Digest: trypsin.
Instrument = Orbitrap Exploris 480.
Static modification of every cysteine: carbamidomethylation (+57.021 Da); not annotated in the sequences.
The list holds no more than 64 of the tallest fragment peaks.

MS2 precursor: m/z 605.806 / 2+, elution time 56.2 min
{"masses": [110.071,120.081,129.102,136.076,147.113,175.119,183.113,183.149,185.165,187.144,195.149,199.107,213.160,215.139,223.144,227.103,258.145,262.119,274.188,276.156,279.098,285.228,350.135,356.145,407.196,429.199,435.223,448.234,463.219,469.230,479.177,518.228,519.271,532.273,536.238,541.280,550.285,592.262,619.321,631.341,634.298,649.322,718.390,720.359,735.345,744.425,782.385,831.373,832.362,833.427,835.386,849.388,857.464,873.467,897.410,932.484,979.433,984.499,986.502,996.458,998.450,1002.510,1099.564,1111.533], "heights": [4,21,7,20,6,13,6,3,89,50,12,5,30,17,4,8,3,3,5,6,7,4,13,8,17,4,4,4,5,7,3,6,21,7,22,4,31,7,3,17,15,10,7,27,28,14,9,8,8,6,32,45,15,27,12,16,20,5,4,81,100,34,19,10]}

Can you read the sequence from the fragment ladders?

The uncharged mass of the precursor at m/z 605.806 (2+) is 1209.597 Da.

y series, read from the C-terminus, starting from water plus a proton (19.018):
y1 147.113: +128.095 = K
y2 276.156: +129.043 = E
y3 407.196: +131.040 = M
y4 536.238: +129.042 = E
y5 649.322: +113.084 = L/I
y6 720.359: +71.037 = A
y7 835.386: +115.027 = D
y8 998.450: +163.064 = Y
y9 1111.533: +113.083 = L/I
Last y -> MH+ (whole peptide): 99.07 = V

Peptide matched to the spectrum: VIYDAIEMEK, computed mass 1209.595 Da. Caveat: nothing in these steps tells L from I.

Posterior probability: 99%
Annotation: 129.102 y1-H2O, 136.076 imm. Y, 147.113 y1, 185.165 a2, 195.149 b2-H2O, 213.160 b2, 258.145 y2-H2O, 276.156 y2, 350.135 internal YDA, 407.196 y3, 429.199 internal DAIE, 463.219 internal IYDA, 518.228 y4-H2O, 536.238 y4, 649.322 y5, 720.359 y6, 835.386 y7, 998.450 y8, 1111.533 y9